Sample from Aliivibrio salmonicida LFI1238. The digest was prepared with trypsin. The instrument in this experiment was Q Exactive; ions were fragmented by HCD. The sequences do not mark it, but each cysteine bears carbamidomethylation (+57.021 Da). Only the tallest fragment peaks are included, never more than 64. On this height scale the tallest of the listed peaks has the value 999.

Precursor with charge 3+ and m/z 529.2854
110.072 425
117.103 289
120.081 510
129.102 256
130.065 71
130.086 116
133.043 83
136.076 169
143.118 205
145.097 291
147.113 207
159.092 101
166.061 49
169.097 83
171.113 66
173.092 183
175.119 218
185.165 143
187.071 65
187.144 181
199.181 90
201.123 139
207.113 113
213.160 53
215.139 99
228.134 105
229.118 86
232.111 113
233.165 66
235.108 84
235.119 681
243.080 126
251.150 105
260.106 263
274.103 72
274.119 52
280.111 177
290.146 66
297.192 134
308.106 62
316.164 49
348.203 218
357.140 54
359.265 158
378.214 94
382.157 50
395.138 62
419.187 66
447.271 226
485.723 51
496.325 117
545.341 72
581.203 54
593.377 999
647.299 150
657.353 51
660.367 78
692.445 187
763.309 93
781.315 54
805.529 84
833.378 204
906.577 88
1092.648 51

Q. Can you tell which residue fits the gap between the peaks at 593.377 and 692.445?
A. Delta = 99.068; match: valine (V) (residue mass 99.068).

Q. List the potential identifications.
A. VCFSGETLVPHLVK
Match confidence: 0.99
Alternatives: none in contention

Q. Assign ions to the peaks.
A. 110.07 immonium H | 120.08 immonium F | 129.10 y1-18 | 130.09 y1-17 | 133.04 immonium C(cam) | 147.11 y1 | 232.11 a2 | 260.11 b2 | 274.10 int SGE | 297.19 y5^2+ | 348.20 int PHL | 359.27 y3 | 395.14 int CFS | 447.27 int LVPH | 496.33 y4 | 593.38 y5 | 692.45 y6 | 763.31 b7-18 | 781.32 b7 | 805.53 y7 | 906.58 y8 | 1092.65 y10